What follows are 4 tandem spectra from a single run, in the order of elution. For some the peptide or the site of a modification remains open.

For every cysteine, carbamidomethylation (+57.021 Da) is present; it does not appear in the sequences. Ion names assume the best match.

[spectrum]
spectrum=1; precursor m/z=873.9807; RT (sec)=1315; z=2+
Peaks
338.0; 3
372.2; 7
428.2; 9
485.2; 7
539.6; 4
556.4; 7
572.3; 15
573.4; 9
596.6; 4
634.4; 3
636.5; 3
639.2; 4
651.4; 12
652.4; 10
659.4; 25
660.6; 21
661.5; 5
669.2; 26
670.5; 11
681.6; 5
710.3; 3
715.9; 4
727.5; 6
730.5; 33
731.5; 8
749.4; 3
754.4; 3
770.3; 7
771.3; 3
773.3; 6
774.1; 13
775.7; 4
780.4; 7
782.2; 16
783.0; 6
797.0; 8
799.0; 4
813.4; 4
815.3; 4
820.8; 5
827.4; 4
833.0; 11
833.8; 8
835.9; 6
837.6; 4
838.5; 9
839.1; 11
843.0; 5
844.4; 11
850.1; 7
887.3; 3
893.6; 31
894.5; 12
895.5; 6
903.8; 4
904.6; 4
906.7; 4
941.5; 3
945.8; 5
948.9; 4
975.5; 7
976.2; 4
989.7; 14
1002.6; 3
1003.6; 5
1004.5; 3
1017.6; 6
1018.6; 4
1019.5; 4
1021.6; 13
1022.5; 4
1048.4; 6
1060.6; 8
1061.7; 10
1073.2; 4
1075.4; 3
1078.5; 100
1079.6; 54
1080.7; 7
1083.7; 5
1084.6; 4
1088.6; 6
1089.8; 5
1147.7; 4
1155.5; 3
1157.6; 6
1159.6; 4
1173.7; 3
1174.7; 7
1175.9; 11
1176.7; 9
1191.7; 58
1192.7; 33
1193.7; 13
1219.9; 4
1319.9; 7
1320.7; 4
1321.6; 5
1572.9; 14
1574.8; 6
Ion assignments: 572.3 (y5), 659.4 (y6), 730.5 (y7), 893.6 (y8), 1021.6 (y9), 1078.5 (y10), 1191.7 (y11), 1319.9 (y12), 782.2 (y14(2+)), 838.5 (y15(2+)), 428.2 (b4), 556.4 (b5), 669.2 (b6), 1017.6 (b9), 1088.6 (b10), 1175.9 (b11), 1572.9 (b15), 1003.6 (y9-H2O), 1061.7 (y10-NH3), 1173.7 (y11-H2O), 1174.7 (y11-NH3), 651.4 (b6-H2O), 837.6 (b8-NH3), 1157.6 (b11-H2O), 989.7 (a9), 731.5 (y7 M+1), 894.5 (y8 M+1), 1018.6 (b9 M+1), 1022.5 (y9 M+1), 1079.6 (y10 M+1), 1176.7 (b11 M+1), 1192.7 (y11 M+1)
Possible peptides: {"AINEKLGQYASPTAKR": "99%"}
Elemental formula: C76H127N23O24
Stretches of unproven order: N3-E4, P12-K15

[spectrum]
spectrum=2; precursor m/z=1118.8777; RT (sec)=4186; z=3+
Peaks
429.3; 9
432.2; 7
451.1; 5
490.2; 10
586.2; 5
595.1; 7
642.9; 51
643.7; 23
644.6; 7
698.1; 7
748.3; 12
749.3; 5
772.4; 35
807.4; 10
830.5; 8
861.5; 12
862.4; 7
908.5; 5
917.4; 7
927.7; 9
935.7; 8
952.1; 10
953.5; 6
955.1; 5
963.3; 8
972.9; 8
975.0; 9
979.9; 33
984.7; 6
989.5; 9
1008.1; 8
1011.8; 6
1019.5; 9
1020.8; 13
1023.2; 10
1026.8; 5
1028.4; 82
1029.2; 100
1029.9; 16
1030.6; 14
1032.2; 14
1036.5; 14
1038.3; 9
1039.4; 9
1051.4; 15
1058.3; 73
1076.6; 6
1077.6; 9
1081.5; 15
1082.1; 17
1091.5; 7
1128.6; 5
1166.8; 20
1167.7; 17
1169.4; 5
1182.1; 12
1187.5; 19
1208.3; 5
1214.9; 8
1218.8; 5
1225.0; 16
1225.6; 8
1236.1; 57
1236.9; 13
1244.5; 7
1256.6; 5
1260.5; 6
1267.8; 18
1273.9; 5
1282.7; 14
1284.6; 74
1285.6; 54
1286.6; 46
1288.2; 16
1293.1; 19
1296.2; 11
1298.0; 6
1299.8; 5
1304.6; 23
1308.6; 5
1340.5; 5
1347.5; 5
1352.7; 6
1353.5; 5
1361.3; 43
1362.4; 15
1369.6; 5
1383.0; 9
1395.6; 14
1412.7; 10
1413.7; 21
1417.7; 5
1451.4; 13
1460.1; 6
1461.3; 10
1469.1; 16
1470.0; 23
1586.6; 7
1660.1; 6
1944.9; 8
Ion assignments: 432.2 (y3), 861.5 (y7), 989.5 (y8), 1187.5 (y10), 1284.6 (y11), 642.9 (y11(2+)), 1412.7 (y12), 979.9 (y17(2+)), 1028.4 (y18(2+)), 1166.8 (y20(2+)), 1361.3 (y23(2+)), 1469.1 (y25(2+)), 1081.5 (y28(3+)), 908.5 (b8), 1395.6 (y12-NH3), 1019.5 (y18-H2O(2+)), 748.3 (y6 or b7), 1304.6 (y22(2+) or b23(2+)), 862.4 (y7 M+1), 1285.6 (y11 M+1)
Possible peptides: {"IASFSQNCDIYPGKDFVQPPTKICVGCPR": "99%"}
Elemental formula: C147H228N40O44S3
Stretches of unproven order: A2-F4, S5-Q6, N7-C8, I10-Y11, G13-V17, P20-T21, I23-G26, C27-R29

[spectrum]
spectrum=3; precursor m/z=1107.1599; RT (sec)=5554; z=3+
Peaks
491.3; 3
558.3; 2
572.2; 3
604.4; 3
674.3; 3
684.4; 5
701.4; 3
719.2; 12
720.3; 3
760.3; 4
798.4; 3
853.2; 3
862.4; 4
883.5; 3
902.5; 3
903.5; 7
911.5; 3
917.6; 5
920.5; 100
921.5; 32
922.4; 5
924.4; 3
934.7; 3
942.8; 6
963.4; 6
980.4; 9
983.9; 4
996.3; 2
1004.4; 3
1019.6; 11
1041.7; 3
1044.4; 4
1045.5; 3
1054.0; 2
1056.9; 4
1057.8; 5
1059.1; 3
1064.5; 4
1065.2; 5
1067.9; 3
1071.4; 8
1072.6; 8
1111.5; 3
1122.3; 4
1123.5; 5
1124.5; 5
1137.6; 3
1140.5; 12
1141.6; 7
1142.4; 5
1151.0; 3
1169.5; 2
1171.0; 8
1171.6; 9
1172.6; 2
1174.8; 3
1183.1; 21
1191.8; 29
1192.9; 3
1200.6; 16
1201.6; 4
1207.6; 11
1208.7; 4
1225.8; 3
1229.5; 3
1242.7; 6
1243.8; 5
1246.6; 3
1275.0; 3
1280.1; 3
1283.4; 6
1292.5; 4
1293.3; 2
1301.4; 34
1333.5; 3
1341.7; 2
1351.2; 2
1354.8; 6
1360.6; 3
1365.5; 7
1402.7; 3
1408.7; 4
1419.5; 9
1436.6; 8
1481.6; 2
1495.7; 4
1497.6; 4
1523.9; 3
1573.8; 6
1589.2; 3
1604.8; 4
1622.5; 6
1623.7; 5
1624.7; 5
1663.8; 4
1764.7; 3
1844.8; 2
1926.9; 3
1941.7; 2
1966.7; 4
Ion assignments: 920.5 (y7), 1019.6 (y8), 1207.6 (y10), 604.4 (y10(2+)), 1354.8 (y11), 1171.0 (y20(2+)), 1301.4 (y22(2+)), 719.2 (b6), 980.4 (b8), 1140.5 (b9), 1365.5 (b11), 1436.6 (b12), 1056.9 (b18(2+)), 1151.0 (b20(2+)), 1200.6 (b21(2+)), 902.5 (y7-H2O), 701.4 (b6-H2O), 1123.5 (b9-NH3), 1419.5 (b12-NH3), 1191.8 (b21-H2O(2+)), 720.3 (b6 M+1), 921.5 (y7 M+1), 1141.6 (b9 M+1), 1208.7 (y10 M+1)
Possible peptides: {"FNNEDVCTCPQASVSQQFTSVPWNSFNR": "90%"}
Elemental formula: C142H207N41O48S2
Stretches of unproven order: F1-V6, C7-T8, P10-Q11, S13-Q17, T19-S20, P22-R28

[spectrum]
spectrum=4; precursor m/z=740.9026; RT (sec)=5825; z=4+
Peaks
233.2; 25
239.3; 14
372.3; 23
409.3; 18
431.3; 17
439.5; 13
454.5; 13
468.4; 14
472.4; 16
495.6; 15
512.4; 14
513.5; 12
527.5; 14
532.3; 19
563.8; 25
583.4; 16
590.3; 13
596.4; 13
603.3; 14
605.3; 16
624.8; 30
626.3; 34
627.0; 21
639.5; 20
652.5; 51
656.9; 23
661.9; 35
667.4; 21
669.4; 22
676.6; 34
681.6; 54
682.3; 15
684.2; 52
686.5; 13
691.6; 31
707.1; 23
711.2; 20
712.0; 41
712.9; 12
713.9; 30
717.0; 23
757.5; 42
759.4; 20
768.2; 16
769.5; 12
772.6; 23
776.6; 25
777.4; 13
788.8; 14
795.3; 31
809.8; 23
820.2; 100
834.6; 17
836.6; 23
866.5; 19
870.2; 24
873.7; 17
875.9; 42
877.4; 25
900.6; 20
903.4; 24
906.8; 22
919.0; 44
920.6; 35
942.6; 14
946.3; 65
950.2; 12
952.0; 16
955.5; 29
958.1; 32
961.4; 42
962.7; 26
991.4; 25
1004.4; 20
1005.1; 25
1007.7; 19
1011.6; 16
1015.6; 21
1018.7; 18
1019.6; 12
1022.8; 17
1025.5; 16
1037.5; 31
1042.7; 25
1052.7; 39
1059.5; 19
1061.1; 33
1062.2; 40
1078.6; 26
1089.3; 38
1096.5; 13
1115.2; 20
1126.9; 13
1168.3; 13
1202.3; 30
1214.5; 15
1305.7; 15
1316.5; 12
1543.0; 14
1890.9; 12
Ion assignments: none
Possible peptides: unidentified

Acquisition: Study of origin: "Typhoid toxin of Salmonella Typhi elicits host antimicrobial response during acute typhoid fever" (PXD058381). This sample is of Homo sapiens origin. Conditions of this sample: material: blood plasma, immunodepleted of 14 abundant proteins. Digestion was done with trypsin. Which instrument and fragmentation? LTQ Orbitrap Elite and CID. MS2 resolution: low (0.5 m/z tolerance).